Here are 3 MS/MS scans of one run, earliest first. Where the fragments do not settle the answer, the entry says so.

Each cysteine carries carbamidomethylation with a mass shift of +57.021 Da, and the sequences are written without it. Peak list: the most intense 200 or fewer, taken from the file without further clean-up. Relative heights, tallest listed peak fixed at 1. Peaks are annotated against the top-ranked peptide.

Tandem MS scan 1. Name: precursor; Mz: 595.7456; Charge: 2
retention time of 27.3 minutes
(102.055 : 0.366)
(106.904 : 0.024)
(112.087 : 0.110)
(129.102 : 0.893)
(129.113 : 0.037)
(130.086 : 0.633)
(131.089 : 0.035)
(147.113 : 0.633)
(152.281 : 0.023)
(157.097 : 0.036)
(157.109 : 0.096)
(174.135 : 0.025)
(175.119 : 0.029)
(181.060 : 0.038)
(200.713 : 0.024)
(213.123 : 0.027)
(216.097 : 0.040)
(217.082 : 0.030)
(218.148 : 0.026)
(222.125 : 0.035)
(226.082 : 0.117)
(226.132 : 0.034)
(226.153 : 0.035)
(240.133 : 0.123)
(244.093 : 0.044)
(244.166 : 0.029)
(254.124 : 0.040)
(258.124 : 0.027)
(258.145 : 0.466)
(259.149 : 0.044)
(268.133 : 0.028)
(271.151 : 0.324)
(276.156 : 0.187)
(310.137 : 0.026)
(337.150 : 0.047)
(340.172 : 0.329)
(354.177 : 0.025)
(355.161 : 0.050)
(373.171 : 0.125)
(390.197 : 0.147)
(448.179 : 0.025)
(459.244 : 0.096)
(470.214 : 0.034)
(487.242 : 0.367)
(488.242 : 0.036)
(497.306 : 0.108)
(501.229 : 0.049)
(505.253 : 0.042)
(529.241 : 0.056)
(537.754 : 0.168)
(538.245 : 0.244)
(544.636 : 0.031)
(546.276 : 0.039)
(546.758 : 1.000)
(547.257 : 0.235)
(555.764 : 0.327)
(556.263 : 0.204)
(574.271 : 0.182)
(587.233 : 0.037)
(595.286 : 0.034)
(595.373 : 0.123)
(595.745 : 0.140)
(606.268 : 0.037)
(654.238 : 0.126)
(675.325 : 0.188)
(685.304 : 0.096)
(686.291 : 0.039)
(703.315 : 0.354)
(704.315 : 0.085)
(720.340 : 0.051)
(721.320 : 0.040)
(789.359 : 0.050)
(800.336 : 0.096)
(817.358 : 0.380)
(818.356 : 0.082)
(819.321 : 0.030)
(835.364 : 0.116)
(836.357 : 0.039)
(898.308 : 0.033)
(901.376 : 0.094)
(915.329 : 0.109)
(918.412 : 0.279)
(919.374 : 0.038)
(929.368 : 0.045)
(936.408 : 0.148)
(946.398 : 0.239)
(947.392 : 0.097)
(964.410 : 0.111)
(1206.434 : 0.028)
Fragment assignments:
- 147.11: y1
- 276.16: y2
- 390.20: y3
- 606.27: y5
- 271.15: b2
- 915.33: b7
- 129.10: y1-H2O
- 130.09: y1-NH3
- 258.15: y2-H2O
- 373.17: y3-NH3
- 501.23: y4-H2O
- 936.41: y8-H3PO4
- 254.12: b2-NH3
- 340.17: b3-H3PO4
- 487.24: b4-H3PO4
- 574.27: b5-H3PO4
- 654.24: b5-H2O
- 703.32: b6-H3PO4
- 817.36: b7-H3PO4
- 898.31: b7-NH3
- 946.40: b8-H3PO4
- 129.11: a1
- 546.76: parent-H3PO4^2
- 587.23: parent-NH3^2
- 595.75: parent^2
- 216.10: int EN-CO
- 217.08: int SE
- 226.08: int EN-H2O
- 244.09: int EN
- 102.06: imm(E)
- 112.09: imm(R-NH3)
- 131.09: y1-NH3 13C
- 259.15: y2-H2O 13C
- 488.24: b4-H3PO4 13C
- 547.26: parent-H3PO4^2 13C
- 704.32: b6-H3PO4 13C
- 818.36: b7-H3PO4 13C
Candidate peptides: {"RNS[Phospho]FSENEK": "90%", "RNSFS[Phospho]ENEK": "5%"}
The fragments leave the site open.
Precursor mass error: +0.1 ppm

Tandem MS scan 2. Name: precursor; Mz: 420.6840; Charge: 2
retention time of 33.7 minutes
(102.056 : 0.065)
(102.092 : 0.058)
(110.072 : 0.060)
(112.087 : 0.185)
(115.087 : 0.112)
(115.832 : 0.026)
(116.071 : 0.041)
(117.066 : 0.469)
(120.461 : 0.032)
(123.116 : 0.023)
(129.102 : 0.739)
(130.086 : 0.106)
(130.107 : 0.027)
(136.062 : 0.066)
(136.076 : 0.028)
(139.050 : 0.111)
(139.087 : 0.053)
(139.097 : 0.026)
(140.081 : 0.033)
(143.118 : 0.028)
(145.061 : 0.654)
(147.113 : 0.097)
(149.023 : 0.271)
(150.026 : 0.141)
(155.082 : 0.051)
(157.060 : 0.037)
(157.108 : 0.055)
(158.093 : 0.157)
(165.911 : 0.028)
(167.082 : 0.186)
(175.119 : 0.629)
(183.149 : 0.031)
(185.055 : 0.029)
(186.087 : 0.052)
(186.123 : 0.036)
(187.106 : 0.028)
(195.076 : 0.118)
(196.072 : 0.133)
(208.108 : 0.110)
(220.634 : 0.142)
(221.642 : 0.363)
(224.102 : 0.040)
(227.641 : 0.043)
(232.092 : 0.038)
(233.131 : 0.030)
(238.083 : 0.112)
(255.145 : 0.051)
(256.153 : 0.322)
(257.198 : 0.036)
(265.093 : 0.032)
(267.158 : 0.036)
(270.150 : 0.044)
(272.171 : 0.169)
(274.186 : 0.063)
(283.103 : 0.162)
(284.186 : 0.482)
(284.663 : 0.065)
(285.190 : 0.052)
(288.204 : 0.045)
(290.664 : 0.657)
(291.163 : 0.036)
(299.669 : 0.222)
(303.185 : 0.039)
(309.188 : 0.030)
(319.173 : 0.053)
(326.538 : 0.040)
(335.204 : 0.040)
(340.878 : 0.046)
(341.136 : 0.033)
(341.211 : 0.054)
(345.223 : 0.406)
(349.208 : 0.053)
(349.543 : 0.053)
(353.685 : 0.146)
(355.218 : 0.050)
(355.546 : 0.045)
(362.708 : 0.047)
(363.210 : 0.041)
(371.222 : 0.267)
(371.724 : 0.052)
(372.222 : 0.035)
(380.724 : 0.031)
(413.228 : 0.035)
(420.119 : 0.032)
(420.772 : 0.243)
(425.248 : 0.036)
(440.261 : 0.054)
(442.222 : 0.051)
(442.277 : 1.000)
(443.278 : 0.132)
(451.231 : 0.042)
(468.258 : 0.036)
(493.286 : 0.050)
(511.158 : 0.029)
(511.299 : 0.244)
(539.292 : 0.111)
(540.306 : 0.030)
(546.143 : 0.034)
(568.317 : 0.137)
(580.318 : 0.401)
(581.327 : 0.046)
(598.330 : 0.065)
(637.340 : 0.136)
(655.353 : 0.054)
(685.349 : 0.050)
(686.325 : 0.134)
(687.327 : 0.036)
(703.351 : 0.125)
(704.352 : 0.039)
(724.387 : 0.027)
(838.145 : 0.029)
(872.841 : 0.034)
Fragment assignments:
- 175.12: y1
- 288.20: y2
- 345.22: y3
- 442.28: y4
- 221.64: y4^2
- 145.06: b2
- 232.09: b3
- 157.11: y1-H2O
- 158.09: y1-NH3
- 425.25: y4-NH3
- 511.30: y5-H3PO4
- 256.15: y5-H3PO4^2
- 598.33: y6-H3PO4
- 299.67: y6-H3PO4^2
- 655.35: y7-H3PO4
- 117.07: a2
- 112.09: imm(R-NH3)
- 443.28: y4 13C
Candidate peptides: {"SGSS[Phospho]PGLR": "99%"}
Precursor mass error: -0.5 ppm

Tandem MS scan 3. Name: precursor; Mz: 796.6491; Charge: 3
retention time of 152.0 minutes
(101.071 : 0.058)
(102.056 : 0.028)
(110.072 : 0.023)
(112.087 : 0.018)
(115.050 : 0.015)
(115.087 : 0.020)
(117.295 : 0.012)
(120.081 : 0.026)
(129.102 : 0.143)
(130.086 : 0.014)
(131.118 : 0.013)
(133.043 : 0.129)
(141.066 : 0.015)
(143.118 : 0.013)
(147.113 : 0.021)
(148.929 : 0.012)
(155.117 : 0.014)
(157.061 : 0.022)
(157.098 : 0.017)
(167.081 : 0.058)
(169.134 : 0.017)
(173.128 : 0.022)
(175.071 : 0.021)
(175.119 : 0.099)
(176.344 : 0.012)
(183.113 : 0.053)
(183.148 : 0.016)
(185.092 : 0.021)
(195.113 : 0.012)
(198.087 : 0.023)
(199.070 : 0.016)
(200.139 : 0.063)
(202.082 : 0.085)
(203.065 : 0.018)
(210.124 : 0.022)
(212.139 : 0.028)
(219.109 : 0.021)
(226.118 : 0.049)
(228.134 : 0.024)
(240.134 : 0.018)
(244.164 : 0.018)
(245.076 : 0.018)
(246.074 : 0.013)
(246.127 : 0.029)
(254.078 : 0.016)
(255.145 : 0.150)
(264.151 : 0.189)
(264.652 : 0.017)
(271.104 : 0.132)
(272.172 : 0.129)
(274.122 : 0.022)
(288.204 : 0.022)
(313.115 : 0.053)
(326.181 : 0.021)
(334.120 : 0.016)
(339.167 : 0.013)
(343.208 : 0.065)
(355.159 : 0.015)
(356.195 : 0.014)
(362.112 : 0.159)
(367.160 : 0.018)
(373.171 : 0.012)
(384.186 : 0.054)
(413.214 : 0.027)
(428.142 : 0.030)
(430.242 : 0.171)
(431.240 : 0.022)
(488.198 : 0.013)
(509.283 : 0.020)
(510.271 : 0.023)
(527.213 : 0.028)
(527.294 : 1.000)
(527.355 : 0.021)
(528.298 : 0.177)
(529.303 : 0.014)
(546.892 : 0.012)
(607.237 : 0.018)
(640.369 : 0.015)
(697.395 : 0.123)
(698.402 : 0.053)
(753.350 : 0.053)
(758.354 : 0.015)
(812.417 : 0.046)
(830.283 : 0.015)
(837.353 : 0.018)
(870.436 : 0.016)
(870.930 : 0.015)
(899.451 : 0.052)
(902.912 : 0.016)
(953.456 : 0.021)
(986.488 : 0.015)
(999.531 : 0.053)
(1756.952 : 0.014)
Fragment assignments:
- 175.12: y1
- 272.17: y2
- 343.21: y3
- 430.24: y4
- 527.29: y5
- 264.15: y5^2
- 640.37: y6
- 697.40: y7
- 812.42: y8
- 899.45: y9
- 986.49: y10
- 202.08: b2
- 362.11: b3
- 255.15: y2-NH3
- 326.18: y3-NH3
- 413.21: y4-NH3
- 509.28: y5-H2O
- 510.27: y5-NH3
- 334.12: a3
- 157.06: int SS-H2O
- 157.10: int PS-CO
- 167.08: int PS-H2O
- 175.07: int SS
- 185.09: int PS
- 203.07: int DS
- 245.08: int DE
- 246.13: int CL-CO
- 274.12: int CL
- 373.17: int SDGI
- 101.07: imm(Q)
- 102.06: imm(E)
- 112.09: imm(R-NH3)
- 133.04: imm(C(cam))
- 264.65: y5^2 13C
- 528.30: y5 13C
- 529.30: y5 13C2
- 698.40: y7 13C
Candidate peptides: {"SNCLGTDEDS[Phospho]QDSSDGIPSAPR": "70%", "SNCLGT[Phospho]DEDSQDSSDGIPSAPR": "20%"}
The fragments leave the site open.

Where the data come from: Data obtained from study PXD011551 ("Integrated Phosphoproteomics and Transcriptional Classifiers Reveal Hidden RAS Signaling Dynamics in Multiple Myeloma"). The biological material was derived from Homo sapiens. Conditions of this sample: health: multiple myeloma; strain: MM.1S; extract: phosphopeptide enrichment (Fe3+-IMAC). Protein digestion was performed with trypsin. Fragmentation by HCD; spectra measured on Q Exactive Plus.